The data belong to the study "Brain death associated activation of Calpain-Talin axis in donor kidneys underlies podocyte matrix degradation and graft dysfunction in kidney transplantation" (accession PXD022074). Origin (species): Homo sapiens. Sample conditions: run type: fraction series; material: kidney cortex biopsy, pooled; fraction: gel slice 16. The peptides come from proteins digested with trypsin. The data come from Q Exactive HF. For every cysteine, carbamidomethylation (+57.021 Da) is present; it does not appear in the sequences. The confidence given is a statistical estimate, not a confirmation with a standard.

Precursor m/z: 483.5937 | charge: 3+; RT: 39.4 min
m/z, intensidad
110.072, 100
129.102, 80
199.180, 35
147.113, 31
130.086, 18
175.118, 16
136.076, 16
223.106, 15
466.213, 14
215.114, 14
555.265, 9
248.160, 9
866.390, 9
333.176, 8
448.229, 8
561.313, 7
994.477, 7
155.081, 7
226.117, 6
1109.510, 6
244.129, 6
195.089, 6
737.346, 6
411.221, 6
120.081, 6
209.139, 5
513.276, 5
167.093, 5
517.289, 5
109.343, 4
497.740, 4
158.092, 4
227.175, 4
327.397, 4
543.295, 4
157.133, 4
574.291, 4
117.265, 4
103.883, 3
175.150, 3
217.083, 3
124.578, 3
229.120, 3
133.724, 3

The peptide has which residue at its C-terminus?
Lysine, i.e. K.

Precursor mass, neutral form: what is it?
Neutral mass: 1447.759 Da; formula: (m/z − 1.00728) × 3.

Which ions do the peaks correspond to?
129.102	y1-18
130.086	y1-17
136.076	imm Y
147.113	y1
199.180	a2
227.175	b2
248.160	y2
411.221	y3
497.740	y7(2+)
555.265	y8(2+)
574.291	y4
737.346	y5
866.390	y6
994.477	y7
1109.510	y8

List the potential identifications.
IIIDKEYYYTK
Confidence: 0.99

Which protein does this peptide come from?
COP9 signalosome complex subunit 6 (COPS6, Q7L5N1), residues 98 to 108.